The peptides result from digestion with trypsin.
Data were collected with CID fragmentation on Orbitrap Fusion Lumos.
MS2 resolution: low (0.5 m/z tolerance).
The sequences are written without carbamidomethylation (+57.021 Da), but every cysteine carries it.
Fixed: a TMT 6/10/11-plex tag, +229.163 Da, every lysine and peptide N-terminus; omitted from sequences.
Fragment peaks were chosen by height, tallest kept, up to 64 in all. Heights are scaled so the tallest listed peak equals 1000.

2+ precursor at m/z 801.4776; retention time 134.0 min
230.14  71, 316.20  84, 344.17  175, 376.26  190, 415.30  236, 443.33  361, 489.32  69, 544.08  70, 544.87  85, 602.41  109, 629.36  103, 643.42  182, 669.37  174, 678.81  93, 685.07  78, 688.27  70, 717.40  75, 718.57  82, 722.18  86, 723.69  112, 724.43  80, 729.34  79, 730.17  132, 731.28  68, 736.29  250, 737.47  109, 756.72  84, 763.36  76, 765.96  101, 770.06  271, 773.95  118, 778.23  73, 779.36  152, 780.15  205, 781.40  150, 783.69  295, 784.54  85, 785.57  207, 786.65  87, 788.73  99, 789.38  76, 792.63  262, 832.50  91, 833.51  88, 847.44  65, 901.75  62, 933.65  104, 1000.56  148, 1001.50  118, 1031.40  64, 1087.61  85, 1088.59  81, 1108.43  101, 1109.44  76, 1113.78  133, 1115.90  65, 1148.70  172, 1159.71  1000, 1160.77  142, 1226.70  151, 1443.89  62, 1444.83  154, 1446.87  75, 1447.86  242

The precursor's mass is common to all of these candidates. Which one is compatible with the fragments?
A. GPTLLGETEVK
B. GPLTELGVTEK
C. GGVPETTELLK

C, GGVPETTELLK.

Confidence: 99%
What each peak is:
316.20	a2
344.17	b2
376.26	y1
415.30	a3
443.33	b3
489.32	y2
602.41	y3
669.37	b5
792.63	precursor-H2O^2
832.50	y5
933.65	y6
1000.56	b8
1001.50	b8 isotope
1159.71	y8
1160.77	y8 isotope
1226.70	b10